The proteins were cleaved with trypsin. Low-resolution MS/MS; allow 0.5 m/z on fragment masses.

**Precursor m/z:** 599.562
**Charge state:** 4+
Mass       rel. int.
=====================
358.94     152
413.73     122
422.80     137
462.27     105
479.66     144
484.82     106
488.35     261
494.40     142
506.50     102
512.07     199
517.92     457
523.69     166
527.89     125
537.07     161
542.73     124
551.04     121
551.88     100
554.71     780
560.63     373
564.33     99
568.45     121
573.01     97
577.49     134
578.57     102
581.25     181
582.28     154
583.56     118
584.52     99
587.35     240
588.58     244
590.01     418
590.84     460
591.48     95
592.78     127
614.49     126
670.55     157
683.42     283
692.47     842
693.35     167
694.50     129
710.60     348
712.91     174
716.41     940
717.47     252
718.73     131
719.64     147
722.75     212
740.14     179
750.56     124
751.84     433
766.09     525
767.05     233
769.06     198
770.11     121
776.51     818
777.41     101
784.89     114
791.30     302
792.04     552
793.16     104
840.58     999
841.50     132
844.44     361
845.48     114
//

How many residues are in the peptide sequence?
Peptide length = 22 residues.

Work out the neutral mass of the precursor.
Neutral mass: 2394.219 Da; formula: (m/z − 1.00728) × 4.

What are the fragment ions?
mz,ion
488.35,y4
716.41,y6 +ID
844.44,y7 +Q
751.84,y20^3+
568.45,b11^2+
692.47,b13^2+ +M(+15.99)T
776.51,b15^2+ +PA
840.58,b16^2+ +Q
717.47,y6 iso1
845.48,y7 iso1

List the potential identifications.
AAVIHGSDLRDM(+15.99)TPAQIDEVLK (almost certain, 99%)

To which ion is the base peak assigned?
Identity of m/z 840.58: b16^2+ - the first 16 residues (AAVIHGSDLRDMTPAQ), charge 2+.